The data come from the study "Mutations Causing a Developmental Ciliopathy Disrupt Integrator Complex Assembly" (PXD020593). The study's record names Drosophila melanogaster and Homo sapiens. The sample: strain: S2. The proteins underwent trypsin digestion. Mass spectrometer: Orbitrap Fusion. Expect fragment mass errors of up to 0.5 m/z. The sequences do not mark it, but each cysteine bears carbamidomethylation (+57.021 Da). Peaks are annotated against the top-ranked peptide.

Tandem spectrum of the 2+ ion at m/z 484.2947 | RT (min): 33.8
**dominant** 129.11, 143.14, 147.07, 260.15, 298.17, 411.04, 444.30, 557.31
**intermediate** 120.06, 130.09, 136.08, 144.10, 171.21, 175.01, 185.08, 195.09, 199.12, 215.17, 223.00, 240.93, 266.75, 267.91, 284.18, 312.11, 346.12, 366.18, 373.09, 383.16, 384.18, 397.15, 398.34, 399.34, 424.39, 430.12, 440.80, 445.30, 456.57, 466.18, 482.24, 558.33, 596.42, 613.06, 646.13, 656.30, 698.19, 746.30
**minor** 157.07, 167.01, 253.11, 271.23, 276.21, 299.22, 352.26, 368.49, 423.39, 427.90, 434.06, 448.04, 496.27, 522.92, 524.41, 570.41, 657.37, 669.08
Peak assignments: 129.11: y1-H2O; 147.07: y1; 223.00: b2-H2O; 240.93: b2; 260.15: y2; 284.18: a3; 312.11: b3; 373.09: y3; 411.04: b4; 444.30: y4; 445.30: y4 iso1; 557.31: y5; 558.33: y5 iso1; 656.30: y6; 657.37: y6 iso1
Possible sequences:
#1 [-17.0265]-QEAVLALIK - confident
Modifications: cyclisation to pyroglutamate on the N-terminus
Formula: C45H78N10O13
Precursor error: -0.1 ppm
Explained intensity: 41%
Cleavages seen: 7 of 8
Protein: LD40415p (Dmel\CG14005, Q9VMM4)
Protein's organism: Drosophila melanogaster
Precursor neutral mass: 966.575 Da
Order taken from the database: Q1-E2